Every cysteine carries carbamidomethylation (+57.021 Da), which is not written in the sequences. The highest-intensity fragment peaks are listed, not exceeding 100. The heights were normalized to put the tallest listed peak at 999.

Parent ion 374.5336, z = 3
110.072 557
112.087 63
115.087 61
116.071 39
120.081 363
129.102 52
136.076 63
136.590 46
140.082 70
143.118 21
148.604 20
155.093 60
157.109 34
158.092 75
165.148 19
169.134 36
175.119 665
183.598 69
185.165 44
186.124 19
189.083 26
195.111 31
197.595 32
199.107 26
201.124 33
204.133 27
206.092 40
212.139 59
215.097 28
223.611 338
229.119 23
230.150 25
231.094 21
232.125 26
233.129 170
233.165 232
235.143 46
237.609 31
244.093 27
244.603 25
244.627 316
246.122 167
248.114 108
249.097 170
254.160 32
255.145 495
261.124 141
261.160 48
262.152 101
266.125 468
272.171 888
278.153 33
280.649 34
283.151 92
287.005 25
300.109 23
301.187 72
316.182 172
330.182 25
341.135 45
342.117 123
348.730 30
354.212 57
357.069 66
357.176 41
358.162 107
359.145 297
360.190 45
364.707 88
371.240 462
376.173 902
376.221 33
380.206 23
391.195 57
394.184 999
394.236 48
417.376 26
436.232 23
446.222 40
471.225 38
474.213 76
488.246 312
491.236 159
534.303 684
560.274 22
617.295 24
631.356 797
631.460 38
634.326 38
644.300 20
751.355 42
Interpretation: HQQPPYVPR
How sure: secure
Mods: none
Theoretical neutral mass: 1120.5778 Da
Precursor error: +1.1 ppm
Explained intensity: 61%
Cleavages seen: 7 of 8
Protein's organism: Chlamydomonas reinhardtii
Peak annotations: y1 = 175.12 | y2 = 272.17 | y2^2 = 136.59 | y3 = 371.24 | y3^2 = 186.12 | y4 = 534.30 | y5 = 631.36 | y5^2 = 316.18 | y6^2 = 364.71 | b2 = 266.13 | b3 = 394.18 | b3^2 = 197.60 | b4 = 491.24 | b4^2 = 246.12 | b6 = 751.36 | y1-H2O = 157.11 | y1-NH3 = 158.09 | y2-H2O = 254.16 | y2-NH3 = 255.15 | y3-NH3 = 354.21 | b2-H2O = 248.11 | b2-NH3 = 249.10 | b3-NH3^2 = 189.08 | b4-NH3 = 474.21 | b4-NH3^2 = 237.61 | internal-PP = 195.11 | internal-PY-CO = 233.13 | internal-PY = 261.12 | internal-PYV = 360.19 | H immonium = 110.07 | R-NH3 immonium = 112.09 | Y immonium = 136.08

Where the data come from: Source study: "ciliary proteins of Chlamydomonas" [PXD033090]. Species sampled: Chlamydomonas reinhardtii. The study asks how different transition zone proteins control the protein composition of cilia in Chlamydomonas reinhardtii. Cilia were isolated from wild type and three transition zone mutants (tctn1, cep290, nphp4) and profiled by label-free proteomics. The proteins were cleaved with trypsin. Data were collected with HCD fragmentation on Q Exactive HF.